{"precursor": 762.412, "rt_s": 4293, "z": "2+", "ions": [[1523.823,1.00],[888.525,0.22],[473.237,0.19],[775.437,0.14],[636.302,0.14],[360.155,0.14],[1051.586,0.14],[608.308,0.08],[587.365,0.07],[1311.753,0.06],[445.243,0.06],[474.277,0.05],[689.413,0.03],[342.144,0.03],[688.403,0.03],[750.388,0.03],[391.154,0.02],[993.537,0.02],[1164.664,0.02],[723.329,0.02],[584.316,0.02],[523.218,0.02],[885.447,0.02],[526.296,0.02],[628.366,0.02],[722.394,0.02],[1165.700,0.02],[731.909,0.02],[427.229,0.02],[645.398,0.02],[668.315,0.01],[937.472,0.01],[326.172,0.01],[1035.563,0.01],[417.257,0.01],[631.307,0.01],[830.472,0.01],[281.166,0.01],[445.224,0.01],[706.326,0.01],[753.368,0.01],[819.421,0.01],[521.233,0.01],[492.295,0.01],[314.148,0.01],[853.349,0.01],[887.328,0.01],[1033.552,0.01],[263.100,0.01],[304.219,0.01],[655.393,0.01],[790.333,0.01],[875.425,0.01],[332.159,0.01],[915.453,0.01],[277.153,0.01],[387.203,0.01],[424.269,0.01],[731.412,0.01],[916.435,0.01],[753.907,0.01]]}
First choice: PDFLYLSTIGNKR
Probability: 99%
Modifications: none; Molecular formula: C70H110N18O20; Matched intensity: 81%; Cleavages seen: 9 of 12; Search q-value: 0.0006; Protein's organism: Flavobacterium johnsoniae; Observed mass: 1522.809 Da; Peptide ends: one end was not made by the enzyme; Order taken from the database: P1-D2, N11-R13
Assignments:
- parent, 1523.823
- y8, 888.525
- b4, 473.237
- y7, 775.437
- b5, 636.302
- b3, 360.155
- y9, 1051.586
- a5, 608.308
- y5, 587.365
- y11, 1311.753
- a4, 445.243
- y4, 474.277
- b3-H2O, 342.144
- y6, 688.403
- y10, 1164.664
- y9^2, 526.296
- b8, 937.472
- y3, 417.257
- int. DF, 263.100
- a3, 332.159
- int. LY, 277.153
- parent-NH3^2, 753.907

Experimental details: The sample under study is from Flavobacterium johnsoniae. Sample details: medium: CYE medium. Digestion enzyme: trypsin. The instrument in this experiment was timsTOF Pro.